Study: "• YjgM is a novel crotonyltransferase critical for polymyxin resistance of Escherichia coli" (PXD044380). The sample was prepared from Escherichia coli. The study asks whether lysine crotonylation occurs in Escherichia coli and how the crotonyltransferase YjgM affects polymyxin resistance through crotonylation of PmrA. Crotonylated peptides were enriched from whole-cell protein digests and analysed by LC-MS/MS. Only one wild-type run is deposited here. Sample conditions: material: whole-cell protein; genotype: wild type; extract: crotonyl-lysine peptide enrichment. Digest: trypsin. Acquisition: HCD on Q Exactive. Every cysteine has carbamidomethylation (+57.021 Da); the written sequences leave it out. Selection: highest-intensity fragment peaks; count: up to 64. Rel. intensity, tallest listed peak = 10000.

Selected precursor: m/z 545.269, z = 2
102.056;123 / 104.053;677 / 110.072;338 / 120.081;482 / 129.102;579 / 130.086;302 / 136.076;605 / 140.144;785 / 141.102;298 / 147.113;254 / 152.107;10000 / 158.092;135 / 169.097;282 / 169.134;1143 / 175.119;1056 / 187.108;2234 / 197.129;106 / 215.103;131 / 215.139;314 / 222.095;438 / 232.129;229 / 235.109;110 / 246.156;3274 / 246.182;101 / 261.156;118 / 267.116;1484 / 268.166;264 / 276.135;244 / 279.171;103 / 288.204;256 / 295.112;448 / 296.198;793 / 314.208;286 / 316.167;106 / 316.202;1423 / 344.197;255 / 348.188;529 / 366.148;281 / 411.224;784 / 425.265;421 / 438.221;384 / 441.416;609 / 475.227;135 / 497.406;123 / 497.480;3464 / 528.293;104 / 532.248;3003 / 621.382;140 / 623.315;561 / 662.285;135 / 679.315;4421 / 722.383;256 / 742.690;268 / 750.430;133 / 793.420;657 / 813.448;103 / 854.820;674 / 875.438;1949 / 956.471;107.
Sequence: DVK[Crotonyl]FGNDAR
Confidence: firm
PTMs: crotonylation on K3
Molecular formula: C47H72N14O16
Calculated monoisotopic mass: 1088.5251 Da
Cleavages seen: 6 of 8
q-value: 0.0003
Protein: Chaperonin GroEL (groEL, P0A6F7)
Location: 5-13
Protein's organism: Escherichia coli
Residues the ladder does not order: D1-V2, N6-D7
Matched peaks: imm F at 120.081; y1-NH3 at 158.092; y1 at 175.119; a2 at 187.108; b2 at 215.103; y2 at 246.156; b3 at 411.224; y7++ at 438.221; y4 at 475.227; y5 at 532.248; y6-NH3 at 662.285; y6 at 679.315; y7 at 875.438
Apparently also in the isolation window: MYAVFQSGGK [z=2] - y1 at 147.113; y3 at 261.156; b2 at 295.112; y4 at 348.188; b3 at 366.148; y6 at 623.315; y7 at 722.383; y8 at 793.420